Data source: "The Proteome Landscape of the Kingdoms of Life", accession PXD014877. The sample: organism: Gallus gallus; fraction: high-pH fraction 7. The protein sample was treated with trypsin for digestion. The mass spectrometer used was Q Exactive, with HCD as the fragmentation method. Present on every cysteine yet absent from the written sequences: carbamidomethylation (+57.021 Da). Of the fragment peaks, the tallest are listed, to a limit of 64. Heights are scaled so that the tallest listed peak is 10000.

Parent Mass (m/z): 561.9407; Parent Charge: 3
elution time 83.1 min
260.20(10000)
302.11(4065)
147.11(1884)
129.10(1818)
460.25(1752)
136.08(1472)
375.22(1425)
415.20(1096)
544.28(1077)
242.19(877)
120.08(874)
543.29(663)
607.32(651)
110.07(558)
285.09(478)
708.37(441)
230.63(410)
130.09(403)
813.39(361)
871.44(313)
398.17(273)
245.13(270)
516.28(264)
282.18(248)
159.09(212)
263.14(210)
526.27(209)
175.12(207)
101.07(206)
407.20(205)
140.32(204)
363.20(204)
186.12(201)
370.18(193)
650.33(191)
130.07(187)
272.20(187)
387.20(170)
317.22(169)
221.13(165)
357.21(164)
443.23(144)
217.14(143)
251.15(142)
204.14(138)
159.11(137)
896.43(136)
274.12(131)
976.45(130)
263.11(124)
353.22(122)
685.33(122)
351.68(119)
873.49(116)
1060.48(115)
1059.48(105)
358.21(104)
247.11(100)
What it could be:
  YPTHSVQYTFPSTR (prob. 99%)
Formula: C77H110N20O23
Monoisotopic mass: 1682.8053 Da
Bond coverage: 7 of 13
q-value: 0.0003
Organism: Gallus gallus
Precursor neutral mass: 1682.800 Da
Order not shown by the fragments: Y1-V6, S12-T13
Matched peaks:
  101.07 imm Q
  110.07 imm H
  120.08 imm F
  136.08 imm Y
  175.12 y1
  230.63 y4++
  363.20 y3
  407.20 b7++
  443.23 y4-NH3
  460.25 y4
  607.32 y5
  650.33 internal-PTHSVQ
  685.33 b6
  708.37 y6
  813.39 b7
  871.44 y7
  976.45 b8
  1060.48 b9-NH3